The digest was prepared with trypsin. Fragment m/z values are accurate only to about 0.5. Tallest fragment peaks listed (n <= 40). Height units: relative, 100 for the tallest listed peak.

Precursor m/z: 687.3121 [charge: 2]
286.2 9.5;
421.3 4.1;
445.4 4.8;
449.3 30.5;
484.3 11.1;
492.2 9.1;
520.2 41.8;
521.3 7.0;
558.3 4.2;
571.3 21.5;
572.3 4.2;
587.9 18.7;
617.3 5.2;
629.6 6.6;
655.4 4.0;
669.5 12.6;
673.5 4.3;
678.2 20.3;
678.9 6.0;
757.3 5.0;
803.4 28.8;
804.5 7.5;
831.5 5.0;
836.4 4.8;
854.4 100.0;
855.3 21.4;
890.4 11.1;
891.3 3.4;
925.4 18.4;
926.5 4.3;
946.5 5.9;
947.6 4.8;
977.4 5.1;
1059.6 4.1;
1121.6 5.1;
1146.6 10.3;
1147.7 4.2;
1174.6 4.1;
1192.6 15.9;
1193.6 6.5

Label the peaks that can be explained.
484.3 -> y5; 571.3 -> y6; 757.3 -> y7; 854.4 -> y8; 925.4 -> y9; 286.2 -> b2; 449.3 -> b3; 520.2 -> b4; 617.3 -> b5; 803.4 -> b6; 890.4 -> b7; 977.4 -> b8; 1121.6 -> b10; 1192.6 -> b11; 836.4 -> y8-H2O; 1174.6 -> b11-H2O; 421.3 -> a3; 492.2 -> a4; 678.2 -> prec-H2O++; 521.3 -> b4 iso1; 572.3 -> y6 iso1; 804.5 -> b6 iso1; 855.3 -> y8 iso1; 891.3 -> b7 iso1; 926.5 -> y9 iso1; 1193.6 -> b11 iso1

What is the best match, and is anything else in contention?
VWYAPWSSGSAY [firm, 99%]

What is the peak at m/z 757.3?
The peak at m/z 757.3 belongs to y7, i.e. the last 7 residues (WSSGSAY), charge 1+.

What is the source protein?
AprA (aprA, A8JZM3, Bathymodiolus thermophilus), residues 225 to 236 (not unique: other genes encoding it, 1).